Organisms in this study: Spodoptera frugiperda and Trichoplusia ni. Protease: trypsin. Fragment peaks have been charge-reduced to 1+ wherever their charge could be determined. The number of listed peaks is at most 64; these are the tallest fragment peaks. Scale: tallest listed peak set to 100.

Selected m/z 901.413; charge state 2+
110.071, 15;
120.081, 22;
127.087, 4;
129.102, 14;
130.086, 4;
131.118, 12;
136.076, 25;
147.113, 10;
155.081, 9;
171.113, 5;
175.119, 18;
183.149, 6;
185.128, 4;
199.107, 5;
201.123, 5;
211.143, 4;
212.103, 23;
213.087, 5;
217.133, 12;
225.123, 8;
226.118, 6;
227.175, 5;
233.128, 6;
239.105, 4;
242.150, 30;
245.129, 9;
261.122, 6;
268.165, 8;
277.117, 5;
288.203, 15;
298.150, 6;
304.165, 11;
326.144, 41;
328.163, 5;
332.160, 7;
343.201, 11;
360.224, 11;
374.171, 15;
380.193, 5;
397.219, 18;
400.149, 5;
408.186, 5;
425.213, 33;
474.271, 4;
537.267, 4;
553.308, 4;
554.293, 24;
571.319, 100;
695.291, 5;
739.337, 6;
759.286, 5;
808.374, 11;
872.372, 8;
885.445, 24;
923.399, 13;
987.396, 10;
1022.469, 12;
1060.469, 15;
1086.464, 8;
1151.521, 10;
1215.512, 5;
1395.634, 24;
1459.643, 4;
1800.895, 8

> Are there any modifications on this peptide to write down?
Modified: yes (carbamidomethylation on C10 and oxidation on M12).

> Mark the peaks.
175.119 = y1; 759.286 = y6; 872.372 = y7; 987.396 = y8; 1086.464 = y9; 1215.512 = y10; 1459.643 = y12; 242.150 = b2; 343.201 = b3; 695.291 = y6-64; 808.374 = y7-64; 923.399 = y8-64; 1022.469 = y9-64; 1151.521 = y10-64; 1395.634 = y12-64; 225.123 = b2-17; 120.081 = imm(F); 136.076 = imm(Y)

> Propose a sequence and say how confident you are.
LQTPFEVDLC[+57.0215]GM[+15.9949]YGR
Estimated confidence: firm, 99%

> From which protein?
Damage-control phosphatase ARMT1 (LOC118276906, A0A9R0DYM5, Spodoptera frugiperda), residues 30 to 44.

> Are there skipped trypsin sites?
Zero.